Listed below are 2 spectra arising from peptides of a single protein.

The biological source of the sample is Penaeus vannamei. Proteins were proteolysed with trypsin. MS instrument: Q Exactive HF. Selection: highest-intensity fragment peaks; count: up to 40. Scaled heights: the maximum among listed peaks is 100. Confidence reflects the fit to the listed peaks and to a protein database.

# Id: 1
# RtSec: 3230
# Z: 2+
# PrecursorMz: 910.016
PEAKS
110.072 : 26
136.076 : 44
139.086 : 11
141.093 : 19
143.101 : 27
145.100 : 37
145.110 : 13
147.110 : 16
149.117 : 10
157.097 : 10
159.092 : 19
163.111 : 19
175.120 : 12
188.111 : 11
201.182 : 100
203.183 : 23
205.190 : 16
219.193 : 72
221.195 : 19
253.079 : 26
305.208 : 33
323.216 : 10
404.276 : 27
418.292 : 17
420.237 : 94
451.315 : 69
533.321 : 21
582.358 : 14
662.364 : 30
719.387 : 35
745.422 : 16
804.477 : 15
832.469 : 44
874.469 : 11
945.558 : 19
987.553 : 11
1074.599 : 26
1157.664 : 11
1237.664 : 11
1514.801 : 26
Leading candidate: (+304.21)-DLEGIIEYMK(+304.21), 99%
Ions assigned:
Imm-Y	136.08
b1	420.24
y1	451.32
b2	533.32
y2	582.36
b3	662.36
b4	719.39
y3	745.42
a5	804.48
b5	832.47
y4	874.47
b6	945.56
y5	987.55
b7	1074.60
y7	1157.66
b8	1237.66

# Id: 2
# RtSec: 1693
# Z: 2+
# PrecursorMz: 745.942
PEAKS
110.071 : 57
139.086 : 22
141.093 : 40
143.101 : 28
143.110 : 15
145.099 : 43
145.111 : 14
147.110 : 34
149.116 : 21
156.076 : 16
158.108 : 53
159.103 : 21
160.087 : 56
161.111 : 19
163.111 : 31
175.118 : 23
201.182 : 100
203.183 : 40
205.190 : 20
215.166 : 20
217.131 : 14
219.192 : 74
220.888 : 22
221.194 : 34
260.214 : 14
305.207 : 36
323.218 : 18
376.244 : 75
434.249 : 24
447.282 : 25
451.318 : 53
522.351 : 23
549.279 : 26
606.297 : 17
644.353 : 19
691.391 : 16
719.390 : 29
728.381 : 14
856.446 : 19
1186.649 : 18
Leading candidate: (+304.21)-EDGIHLAK(+304.21), 99%
Ions assigned:
Imm-H	110.07
b1	434.25
y1	451.32
y2	522.35
b2	549.28
b3	606.30
a4	691.39
b4	719.39
b5	856.45

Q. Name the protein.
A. Protein disulfide-isomerase (C7M84_000640, A0A423TW07).

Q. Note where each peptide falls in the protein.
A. EDGIHLAK (150-157), DLEGIIEYMK (308-317).

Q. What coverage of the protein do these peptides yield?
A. Of 685 residues, they cover 18 (3%).